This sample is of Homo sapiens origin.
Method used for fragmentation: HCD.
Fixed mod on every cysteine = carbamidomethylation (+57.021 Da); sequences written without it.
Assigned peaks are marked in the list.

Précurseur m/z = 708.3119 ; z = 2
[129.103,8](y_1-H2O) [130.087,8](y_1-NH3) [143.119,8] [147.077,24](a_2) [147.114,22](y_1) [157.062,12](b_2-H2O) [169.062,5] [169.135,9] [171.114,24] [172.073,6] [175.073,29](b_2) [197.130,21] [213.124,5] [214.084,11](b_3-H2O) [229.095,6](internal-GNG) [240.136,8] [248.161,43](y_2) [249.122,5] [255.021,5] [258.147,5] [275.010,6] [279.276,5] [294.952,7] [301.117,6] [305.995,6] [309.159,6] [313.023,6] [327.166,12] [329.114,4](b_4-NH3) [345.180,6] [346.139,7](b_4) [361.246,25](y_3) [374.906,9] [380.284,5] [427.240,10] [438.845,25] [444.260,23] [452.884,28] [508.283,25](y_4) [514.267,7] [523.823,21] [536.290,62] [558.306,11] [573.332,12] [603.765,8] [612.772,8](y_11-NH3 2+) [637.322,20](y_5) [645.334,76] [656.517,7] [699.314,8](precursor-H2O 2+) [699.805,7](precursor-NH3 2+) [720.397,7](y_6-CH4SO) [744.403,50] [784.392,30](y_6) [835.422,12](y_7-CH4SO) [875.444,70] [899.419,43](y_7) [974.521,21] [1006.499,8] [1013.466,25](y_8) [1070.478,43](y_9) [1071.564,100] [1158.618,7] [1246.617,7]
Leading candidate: SSGNGNDFEM(+15.99)ITK (very strong)
Theoretical neutral mass: 1414.6035 Da; Explained intensity: 37%; Cleavages seen: 10 of 12; Species: Homo sapiens; Precursor neutral mass: 1414.609 Da; Residues whose order the peaks leave open: G3-N4